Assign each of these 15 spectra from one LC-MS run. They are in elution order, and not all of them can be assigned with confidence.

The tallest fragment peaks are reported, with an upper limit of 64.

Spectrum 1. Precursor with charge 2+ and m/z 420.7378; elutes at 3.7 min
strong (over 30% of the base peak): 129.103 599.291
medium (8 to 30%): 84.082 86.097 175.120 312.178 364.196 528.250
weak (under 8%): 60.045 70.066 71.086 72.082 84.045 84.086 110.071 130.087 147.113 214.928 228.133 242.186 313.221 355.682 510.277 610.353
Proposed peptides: no confident match

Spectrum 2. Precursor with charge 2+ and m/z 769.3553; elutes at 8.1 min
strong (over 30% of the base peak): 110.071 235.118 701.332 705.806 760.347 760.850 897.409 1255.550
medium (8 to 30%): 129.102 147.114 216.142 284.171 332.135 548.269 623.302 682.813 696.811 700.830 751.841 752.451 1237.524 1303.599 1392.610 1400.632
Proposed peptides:
1. HPDYKPHDTGENK (prob. 90%)
Annotated peaks: 147.114: y1 +K, 548.269: y5, 897.409: y8 +PHD, 1303.599: y11 +DYK, 1400.632: y12 +P, 700.830: y12++, 235.118: b2 +HP, 129.102: y1-H2O, 332.135: b3-H2O, 623.302: b5-H2O, 760.347: precursor-H2O++, 760.850: precursor-NH3++, 110.071: imm(H), 701.332: y12++ isotope

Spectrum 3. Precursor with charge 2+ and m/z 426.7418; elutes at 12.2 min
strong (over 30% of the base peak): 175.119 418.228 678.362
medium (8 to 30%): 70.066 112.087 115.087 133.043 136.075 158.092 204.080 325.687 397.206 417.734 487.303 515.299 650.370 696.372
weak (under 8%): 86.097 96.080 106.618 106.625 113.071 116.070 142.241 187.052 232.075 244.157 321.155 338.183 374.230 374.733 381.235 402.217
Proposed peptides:
1. RGSTLYR (prob. 45%)
Annotated peaks: 175.119: y1 +R, 338.183: y2 +Y, 696.372: y6, 402.217: b4, 515.299: b5 +L, 678.362: b6 +Y, 158.092: y1-NH3, 321.155: y2-NH3, 487.303: a5, 650.370: a6, 417.734: precursor-H2O++, 418.228: precursor-NH3++, 86.097: imm(L/I), 112.087: imm(R-NH3), 136.075: imm(Y)

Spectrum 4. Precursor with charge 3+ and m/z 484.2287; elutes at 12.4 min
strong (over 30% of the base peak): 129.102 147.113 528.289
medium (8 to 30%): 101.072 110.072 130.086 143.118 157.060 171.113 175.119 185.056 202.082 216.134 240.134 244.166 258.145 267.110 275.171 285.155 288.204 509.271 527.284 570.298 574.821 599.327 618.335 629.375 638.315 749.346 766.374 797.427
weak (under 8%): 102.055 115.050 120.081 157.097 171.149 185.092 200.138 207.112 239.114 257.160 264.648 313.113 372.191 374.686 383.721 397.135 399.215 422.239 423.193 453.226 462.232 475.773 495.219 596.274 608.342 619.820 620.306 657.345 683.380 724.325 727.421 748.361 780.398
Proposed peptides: unassigned

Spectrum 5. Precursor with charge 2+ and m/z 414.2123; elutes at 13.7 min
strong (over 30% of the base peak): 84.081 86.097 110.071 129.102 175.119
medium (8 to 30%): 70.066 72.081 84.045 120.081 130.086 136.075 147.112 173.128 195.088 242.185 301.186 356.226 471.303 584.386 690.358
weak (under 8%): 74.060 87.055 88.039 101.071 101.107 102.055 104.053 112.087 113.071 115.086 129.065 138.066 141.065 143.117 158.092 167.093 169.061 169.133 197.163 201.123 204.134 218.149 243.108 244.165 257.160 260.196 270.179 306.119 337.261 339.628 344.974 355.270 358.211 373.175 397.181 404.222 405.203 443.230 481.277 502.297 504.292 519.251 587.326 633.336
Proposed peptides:
1. HGEMVVR (prob. 80%)
Annotated peaks: 175.119: y1 +R, 504.292: y4 +MVV, 633.336: y5 +E, 690.358: y6 +G, 195.088: b2 +HG, 158.092: y1-NH3, 257.160: y2-NH3, 356.226: y3-NH3, 306.119: b3-H2O, 167.093: a2, 405.203: precursor-H2O++, 72.081: imm(V), 84.045: imm(E-H2O), 102.055: imm(E), 104.053: imm(M), 110.071: imm(H), 112.087: imm(R-NH3)

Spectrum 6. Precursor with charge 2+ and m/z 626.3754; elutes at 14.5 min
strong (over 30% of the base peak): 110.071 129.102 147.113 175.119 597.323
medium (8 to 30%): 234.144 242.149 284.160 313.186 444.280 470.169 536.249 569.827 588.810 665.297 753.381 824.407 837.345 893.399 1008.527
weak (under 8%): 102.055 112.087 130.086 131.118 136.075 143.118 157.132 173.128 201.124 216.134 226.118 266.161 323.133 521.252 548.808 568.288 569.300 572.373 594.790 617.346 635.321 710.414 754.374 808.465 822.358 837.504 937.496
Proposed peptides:
1. ISTLQHKPISK (prob. 98%)
Annotated peaks: 147.113: y1 +K, 234.144: y2 +S, 444.280: y4 +PI, 572.373: y5 +K, 837.504: y7 +QH, 569.827: y10++ +STL, 201.124: b2 +IS, 808.465: b7, 129.102: y1-H2O, 130.086: y1-NH3, 216.134: y2-H2O, 284.160: b3-H2O, 173.128: a2, 110.071: imm(H)

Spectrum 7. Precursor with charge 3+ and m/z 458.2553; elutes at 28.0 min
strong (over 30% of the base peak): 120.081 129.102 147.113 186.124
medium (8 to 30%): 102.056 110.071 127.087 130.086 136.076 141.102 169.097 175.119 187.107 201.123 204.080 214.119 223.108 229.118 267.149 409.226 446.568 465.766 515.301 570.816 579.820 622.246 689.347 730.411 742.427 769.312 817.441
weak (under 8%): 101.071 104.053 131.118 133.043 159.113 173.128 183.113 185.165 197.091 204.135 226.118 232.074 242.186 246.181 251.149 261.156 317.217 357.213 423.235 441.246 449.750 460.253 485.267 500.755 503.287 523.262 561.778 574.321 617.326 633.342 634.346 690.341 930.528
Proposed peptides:
1. NVEVLKDQEAVK at M+1 (prob. 90%)
Annotated peaks: 147.113: y1 +K, 246.181: y2 +V, 317.217: y3 +A, 159.113: y3++, 574.321: y5 +QE, 689.347: y6 +D, 817.441: y7 +K, 409.226: y7++, 930.528: y8 +L, 465.766: y8++, 515.301: y9++ +V, 579.820: y10++ +E, 214.119: b2 +NV, 129.102: y1-H2O, 130.086: y1-NH3, 570.816: y10-H2O++, 197.091: b2-NH3, 186.124: a2, 357.213: int. LKD, 101.071: imm(Q), 102.056: imm(E)

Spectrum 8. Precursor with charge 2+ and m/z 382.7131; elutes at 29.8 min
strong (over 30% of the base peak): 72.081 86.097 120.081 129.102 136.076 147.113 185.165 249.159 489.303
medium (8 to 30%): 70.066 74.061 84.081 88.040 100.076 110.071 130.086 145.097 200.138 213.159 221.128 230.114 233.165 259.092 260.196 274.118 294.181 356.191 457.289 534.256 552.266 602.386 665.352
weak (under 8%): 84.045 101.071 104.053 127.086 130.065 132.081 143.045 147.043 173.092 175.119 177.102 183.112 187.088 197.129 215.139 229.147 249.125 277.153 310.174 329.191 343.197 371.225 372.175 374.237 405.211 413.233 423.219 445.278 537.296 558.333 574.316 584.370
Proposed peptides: none found

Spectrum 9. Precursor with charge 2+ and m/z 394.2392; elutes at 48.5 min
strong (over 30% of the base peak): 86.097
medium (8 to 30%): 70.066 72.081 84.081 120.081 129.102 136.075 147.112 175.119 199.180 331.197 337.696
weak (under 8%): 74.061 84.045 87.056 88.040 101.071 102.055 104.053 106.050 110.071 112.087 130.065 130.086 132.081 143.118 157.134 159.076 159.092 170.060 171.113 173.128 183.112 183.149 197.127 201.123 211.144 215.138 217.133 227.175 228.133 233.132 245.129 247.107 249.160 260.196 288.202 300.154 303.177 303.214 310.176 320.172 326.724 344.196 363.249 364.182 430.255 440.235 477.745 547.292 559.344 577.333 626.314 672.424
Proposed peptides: none found

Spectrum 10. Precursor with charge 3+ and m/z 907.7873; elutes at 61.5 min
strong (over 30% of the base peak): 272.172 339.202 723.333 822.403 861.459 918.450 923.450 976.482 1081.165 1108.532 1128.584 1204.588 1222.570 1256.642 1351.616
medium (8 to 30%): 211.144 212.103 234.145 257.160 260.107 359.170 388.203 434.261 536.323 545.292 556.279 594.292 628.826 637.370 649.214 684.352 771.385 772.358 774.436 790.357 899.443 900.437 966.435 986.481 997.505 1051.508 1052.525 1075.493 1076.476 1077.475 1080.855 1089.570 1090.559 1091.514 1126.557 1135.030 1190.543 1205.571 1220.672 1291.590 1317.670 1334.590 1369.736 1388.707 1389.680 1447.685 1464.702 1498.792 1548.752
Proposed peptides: unknown

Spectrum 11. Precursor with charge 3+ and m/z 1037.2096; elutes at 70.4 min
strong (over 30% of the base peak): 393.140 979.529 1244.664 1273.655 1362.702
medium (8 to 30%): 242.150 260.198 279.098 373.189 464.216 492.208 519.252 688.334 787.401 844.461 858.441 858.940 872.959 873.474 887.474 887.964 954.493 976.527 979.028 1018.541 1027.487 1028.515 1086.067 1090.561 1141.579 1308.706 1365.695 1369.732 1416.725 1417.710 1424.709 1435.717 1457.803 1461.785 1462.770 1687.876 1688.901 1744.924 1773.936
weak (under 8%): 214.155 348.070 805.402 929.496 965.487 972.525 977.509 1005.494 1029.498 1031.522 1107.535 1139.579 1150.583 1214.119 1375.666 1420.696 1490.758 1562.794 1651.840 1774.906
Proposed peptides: no confident match

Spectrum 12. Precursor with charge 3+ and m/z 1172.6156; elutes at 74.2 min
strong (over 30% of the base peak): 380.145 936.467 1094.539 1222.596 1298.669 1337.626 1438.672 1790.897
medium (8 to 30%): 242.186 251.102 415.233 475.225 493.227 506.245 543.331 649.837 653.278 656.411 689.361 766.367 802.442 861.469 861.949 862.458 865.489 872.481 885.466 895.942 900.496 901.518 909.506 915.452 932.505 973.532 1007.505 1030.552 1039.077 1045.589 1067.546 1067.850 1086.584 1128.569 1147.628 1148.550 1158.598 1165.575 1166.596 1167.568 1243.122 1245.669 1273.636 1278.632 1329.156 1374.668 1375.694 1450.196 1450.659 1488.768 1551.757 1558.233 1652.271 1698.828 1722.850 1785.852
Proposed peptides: none found

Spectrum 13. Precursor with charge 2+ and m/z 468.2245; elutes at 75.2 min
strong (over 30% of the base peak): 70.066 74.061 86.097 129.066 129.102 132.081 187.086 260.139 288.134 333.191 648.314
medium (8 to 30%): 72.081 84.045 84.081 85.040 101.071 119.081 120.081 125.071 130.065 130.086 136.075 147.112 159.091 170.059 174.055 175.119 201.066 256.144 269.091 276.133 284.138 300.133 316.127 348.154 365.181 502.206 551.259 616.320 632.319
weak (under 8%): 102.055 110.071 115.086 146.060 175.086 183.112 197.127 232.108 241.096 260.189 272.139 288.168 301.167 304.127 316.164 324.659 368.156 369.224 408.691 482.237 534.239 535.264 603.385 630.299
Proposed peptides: unknown

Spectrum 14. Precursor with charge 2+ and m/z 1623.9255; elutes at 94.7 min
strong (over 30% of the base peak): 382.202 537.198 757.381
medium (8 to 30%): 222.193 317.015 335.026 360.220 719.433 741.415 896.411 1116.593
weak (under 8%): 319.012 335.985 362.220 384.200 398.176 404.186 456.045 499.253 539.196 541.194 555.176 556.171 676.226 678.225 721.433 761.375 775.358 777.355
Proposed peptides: not identified

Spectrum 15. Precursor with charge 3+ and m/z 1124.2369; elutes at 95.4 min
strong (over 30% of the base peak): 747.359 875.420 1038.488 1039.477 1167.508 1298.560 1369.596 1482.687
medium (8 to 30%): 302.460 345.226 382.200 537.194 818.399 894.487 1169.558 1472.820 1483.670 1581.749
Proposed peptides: no reliable match

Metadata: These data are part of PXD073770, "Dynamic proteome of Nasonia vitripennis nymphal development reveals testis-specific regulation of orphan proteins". The sample was prepared from Nasonia vitripennis. Proteins were digested with trypsin. Mass spectrometer used: Q Exactive HF.